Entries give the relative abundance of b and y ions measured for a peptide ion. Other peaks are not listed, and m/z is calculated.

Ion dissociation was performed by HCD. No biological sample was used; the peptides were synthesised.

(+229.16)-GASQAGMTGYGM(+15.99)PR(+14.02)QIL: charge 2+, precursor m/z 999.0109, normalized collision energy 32
132.102 40 y1
245.186 50 y2
287.192 350 b1
358.229 549 b2
373.245 80 y3
445.261 470 b3
573.319 959 b4
640.414 509 y5
644.357 759 b5
701.378 380 b6
812.892 120 b14²⁺
832.418 599 b7
844.471 140 y7
876.922 150 b15²⁺
933.466 759 b8
990.488 999 b9
1064.556 200 y9
1153.551 350 b10
1165.603 160 y10
1210.572 320 b11
1353.665 250 y12
1357.608 400 b12
1424.703 190 y13
1639.793 110 y15

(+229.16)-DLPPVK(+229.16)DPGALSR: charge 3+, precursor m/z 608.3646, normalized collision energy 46
175.119 190 y1
262.151 30 y2
345.197 679 b1
375.235 20 y3
446.272 10 y4
458.281 290 b2
503.294 20 y5
554.860 20 b6²⁺
555.334 80 b3
600.346 999 y6
612.374 120 b7²⁺
634.880 20 y10²⁺
683.406 20 y11²⁺
689.411 30 b9²⁺
715.373 10 y7
751.455 20 b5
1268.752 10 y10

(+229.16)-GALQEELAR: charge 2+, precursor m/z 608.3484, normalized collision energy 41
175.119 999 y1
246.156 140 y2
287.192 180 b1
358.229 380 b2
359.240 320 y3
471.313 529 b3
488.283 200 y4
599.371 539 b4
617.325 80 y5
728.414 549 b5
745.384 90 y6
857.457 669 b6
858.468 290 y7
929.505 70 y8
970.541 110 b7

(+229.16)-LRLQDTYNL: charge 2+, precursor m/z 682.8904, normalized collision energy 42
132.102 60 y1
246.145 80 y2
343.254 120 b1
370.753 120 b4²⁺
428.266 999 b5²⁺
478.790 210 b6²⁺
499.355 80 b2
560.322 160 b7²⁺
612.439 100 b3
617.343 90 b8²⁺
740.498 40 b4
855.525 340 b5
956.573 90 b6
1119.636 30 b7

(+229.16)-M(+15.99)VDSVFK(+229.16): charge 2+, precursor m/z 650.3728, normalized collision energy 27
376.276 240 y1
377.206 310 b1
476.274 120 b2
523.344 280 y2
591.301 679 b3
622.413 100 y3
678.333 60 b4
709.445 999 y4
777.401 120 b5
824.472 200 y5
923.540 240 y6
924.470 70 b6

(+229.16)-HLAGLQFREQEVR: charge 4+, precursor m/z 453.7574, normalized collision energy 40
175.119 270 y1
184.118 170 b1²⁺
240.660 50 b2²⁺
274.187 340 y2
276.179 20 b3²⁺
304.690 30 b4²⁺
367.229 999 b1
403.230 30 y3
408.720 10 y6²⁺
480.313 110 b2
482.254 50 y7²⁺
531.289 50 y4
546.283 60 y8²⁺
551.350 40 b3
602.825 20 y9²⁺
608.372 70 b4
631.336 120 y10²⁺
660.331 70 y5
666.855 90 y11²⁺

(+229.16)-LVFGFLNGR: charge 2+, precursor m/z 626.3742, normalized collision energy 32
175.119 260 y1
232.140 80 y2
343.254 939 b1
346.183 60 y3
442.323 689 b2
459.267 60 y4
589.391 240 b3
606.336 50 y5
646.413 360 b4
663.357 310 y6
793.481 679 b5
810.426 839 y7
906.565 380 b6
909.494 999 y8
1020.608 210 b7
1077.629 170 b8

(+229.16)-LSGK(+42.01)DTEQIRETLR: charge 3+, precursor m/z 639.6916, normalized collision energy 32
175.119 270 y1
288.203 20 y2
329.210 30 b4²⁺
343.254 100 b1
386.724 20 b5²⁺
389.251 90 y3
394.243 20 y6²⁺
430.286 30 b2
437.248 60 b6²⁺
458.272 170 y7²⁺
487.308 30 b3
518.293 50 y4
522.793 20 y8²⁺
573.317 999 y9²⁺
622.340 40 b9²⁺
630.831 40 y10²⁺
700.391 40 b10²⁺
744.394 40 y12²⁺
764.912 70 b11²⁺
772.440 440 b5
787.910 170 y13²⁺
815.436 110 b12²⁺
871.978 140 b13²⁺
873.488 60 b6
1002.531 60 b7
1130.589 20 b8

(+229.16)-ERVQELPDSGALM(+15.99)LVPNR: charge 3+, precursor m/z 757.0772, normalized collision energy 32
175.119 91 y1
386.215 454 y3
436.245 409 b5²⁺
485.283 182 y4
492.787 409 b6²⁺
541.314 91 b7²⁺
598.367 182 y5
598.827 999 b8²⁺
642.343 91 b9²⁺
643.332 91 y12²⁺
670.854 182 b10²⁺
706.373 409 b11²⁺
745.403 136 y6
762.915 318 b12²⁺
836.432 136 b13²⁺
858.487 45 y7
871.484 91 b5
892.974 45 b14²⁺
942.509 45 b15²⁺
984.568 91 b6
1073.577 91 y10
1285.657 45 y12

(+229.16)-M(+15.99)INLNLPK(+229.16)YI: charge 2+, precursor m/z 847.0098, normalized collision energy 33
377.206 190 b1
490.290 90 b2
604.333 90 b3
652.423 30 y3
699.931 160 b8²⁺
717.417 70 b4
749.476 999 y4
781.462 170 b9²⁺
831.460 130 b5
862.560 120 y5
944.544 150 b6
976.603 150 y6
1089.687 80 y7
1203.730 160 y8
1316.814 110 y9

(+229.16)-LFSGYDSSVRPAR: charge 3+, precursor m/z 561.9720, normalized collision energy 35
175.119 200 y1
299.693 25 y5²⁺
343.209 225 y3
343.254 150 b1
386.725 999 y7²⁺
490.323 100 b2
554.281 25 y10²⁺
577.355 75 b3
597.797 75 y11²⁺
634.376 325 b4
671.331 250 y12²⁺
755.399 200 b12²⁺
772.442 50 y7
797.440 75 b5
912.466 425 b6
999.498 25 b7
1086.531 25 b8

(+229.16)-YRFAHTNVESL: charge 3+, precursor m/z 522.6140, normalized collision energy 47
110.071 999 imm. H
132.102 819 y1
219.134 390 y2
275.171 160 b2²⁺
348.705 40 b3²⁺
384.224 220 b4²⁺
393.234 110 b1
452.753 629 b5²⁺
503.277 180 b6²⁺
549.335 60 b2
560.298 719 b7²⁺
609.833 40 b8²⁺
696.403 60 b3
767.440 120 b4
904.499 30 b5
1119.590 30 b7

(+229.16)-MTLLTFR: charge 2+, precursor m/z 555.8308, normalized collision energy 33
175.119 999 y1
322.187 100 y2
361.211 290 b1
423.235 80 y3
462.258 170 b2
536.319 90 y4
575.342 470 b3
649.403 100 y5
688.427 599 b4
750.451 350 y6
789.474 619 b5
936.543 150 b6